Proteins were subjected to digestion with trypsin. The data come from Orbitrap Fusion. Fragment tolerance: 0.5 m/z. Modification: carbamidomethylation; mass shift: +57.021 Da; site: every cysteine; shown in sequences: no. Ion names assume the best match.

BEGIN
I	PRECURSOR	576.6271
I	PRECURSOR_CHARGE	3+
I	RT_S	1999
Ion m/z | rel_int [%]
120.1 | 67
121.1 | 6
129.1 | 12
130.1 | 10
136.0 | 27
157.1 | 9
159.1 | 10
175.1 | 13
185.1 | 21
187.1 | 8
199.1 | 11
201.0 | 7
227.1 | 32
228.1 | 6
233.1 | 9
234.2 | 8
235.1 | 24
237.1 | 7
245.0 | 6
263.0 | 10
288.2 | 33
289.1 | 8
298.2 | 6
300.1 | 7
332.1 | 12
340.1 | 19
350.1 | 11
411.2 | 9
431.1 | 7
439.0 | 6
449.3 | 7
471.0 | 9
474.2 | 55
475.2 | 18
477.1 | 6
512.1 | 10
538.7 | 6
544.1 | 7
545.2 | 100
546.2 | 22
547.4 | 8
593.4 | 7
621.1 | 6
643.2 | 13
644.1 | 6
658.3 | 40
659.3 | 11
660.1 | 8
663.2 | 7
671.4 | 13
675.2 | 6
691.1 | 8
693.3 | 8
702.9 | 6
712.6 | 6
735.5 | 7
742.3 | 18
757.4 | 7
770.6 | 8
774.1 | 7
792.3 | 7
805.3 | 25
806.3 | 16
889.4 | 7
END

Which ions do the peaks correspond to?
175.1 is y1+ +R, 288.2 is y2+ +I, 474.2 is y4+ +GE, 545.2 is y5+ +A, 658.3 is y6+ +L, 805.3 is y7+ +F, 263.0 is b2+ +VY, 350.1 is b3+ +S, 449.3 is b4+ +V, 663.2 is b6+ +VD, 792.3 is b7+ +E, 157.1 is y1-H2O+, 245.0 is b2-H2O+, 431.1 is b4-H2O+, 235.1 is a2+, 332.1 is b3-H2O+ or b6++, 120.1 is imm(F), 136.0 is imm(Y), 475.2 is y4+ 13C, 546.2 is y5+ 13C, 659.3 is y6+ 13C, 806.3 is y7+ 13C

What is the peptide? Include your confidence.
VYSVVDEMFLAGEIR, 0.99

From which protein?
AP complex subunit sigma (AP-2sigma, Q9VDC3, Drosophila melanogaster), residues 110 to 124.

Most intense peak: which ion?
The signal at m/z 545.2 is annotated y5+: the last 5 residues (AGEIR), charge 1+.